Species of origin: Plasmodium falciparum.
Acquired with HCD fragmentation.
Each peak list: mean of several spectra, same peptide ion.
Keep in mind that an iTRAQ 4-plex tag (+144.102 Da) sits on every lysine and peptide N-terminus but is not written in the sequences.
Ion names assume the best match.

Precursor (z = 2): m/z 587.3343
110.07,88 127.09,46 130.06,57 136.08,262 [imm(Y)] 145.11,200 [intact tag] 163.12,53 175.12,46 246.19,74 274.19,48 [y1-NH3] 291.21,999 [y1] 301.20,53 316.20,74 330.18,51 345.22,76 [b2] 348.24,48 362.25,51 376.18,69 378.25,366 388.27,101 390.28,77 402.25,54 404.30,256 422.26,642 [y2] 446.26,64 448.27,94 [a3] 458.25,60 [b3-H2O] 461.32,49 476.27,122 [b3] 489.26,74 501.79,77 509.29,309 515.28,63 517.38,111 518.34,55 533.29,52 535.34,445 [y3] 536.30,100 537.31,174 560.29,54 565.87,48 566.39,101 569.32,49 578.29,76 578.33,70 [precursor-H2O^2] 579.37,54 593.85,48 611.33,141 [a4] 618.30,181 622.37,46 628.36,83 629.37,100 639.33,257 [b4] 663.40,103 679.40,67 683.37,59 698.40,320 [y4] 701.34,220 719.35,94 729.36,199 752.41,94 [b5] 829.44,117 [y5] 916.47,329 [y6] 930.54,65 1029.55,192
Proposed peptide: LSMYLMK
ID confidence: confident
Chemical formula: C48[13C]6H92N10[15N]2O12S2 | Monoisotopic mass: 1172.6541 Da | Bonds covered: 6 of 6 | Order not fixed by the main ion series: none